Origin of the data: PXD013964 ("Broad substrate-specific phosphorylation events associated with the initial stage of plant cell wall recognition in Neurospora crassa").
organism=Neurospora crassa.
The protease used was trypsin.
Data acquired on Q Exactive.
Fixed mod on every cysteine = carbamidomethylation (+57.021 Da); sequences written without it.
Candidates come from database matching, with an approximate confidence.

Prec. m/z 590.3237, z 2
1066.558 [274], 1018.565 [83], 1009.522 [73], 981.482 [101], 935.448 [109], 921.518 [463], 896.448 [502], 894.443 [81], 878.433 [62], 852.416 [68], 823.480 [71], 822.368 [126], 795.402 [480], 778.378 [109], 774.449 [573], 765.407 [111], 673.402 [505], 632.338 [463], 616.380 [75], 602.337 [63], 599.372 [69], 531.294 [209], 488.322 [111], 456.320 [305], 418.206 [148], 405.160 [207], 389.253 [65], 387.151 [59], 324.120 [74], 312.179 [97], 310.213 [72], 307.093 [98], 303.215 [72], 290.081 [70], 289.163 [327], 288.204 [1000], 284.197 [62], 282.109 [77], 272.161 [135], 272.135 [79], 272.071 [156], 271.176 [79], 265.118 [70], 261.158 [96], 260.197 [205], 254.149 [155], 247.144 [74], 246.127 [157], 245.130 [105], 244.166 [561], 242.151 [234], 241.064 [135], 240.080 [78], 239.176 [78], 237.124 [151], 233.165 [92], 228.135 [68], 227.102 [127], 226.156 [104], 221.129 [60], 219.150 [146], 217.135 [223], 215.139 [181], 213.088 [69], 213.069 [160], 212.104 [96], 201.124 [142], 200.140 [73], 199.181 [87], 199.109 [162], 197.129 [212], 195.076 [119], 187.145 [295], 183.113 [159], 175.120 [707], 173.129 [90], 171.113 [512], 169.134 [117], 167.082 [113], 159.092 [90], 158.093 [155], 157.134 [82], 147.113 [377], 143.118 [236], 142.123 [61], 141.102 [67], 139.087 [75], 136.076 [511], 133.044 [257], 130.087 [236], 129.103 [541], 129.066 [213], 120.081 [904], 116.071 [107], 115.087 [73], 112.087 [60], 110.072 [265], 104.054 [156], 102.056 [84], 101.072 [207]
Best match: IGLTYTLENR
P(correct): 99%
Monoisotopic mass: 1178.6295 Da; Share of listed intensity explained: 28%; Cleavages seen: 9 of 9; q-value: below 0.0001; Source protein: Ribosome quality control complex subunit 2 (NCU09191, Q1K6E8); Protein's organism: Neurospora crassa; Observed mass: 1178.633 Da; Order not fixed by the main ion series: none
Fragment assignments:
- 175.12: y_1
- 289.16: y_2
- 418.21: y_3
- 531.29: y_4
- 632.34: y_5
- 795.40: y_6
- 896.45: y_7
- 1009.52: y_8
- 1066.56: y_9
- 171.11: b_2
- 284.20: b_3
- 158.09: y_1-NH3
- 272.14: y_2-NH3
- 778.38: y_6-NH3
- 878.43: y_7-H2O
- 143.12: a_2
- 254.15: internal GLT-H2O
- 272.16: internal GLT
- 102.06: immonium E
- 112.09: immonium R-NH3
- 136.08: immonium Y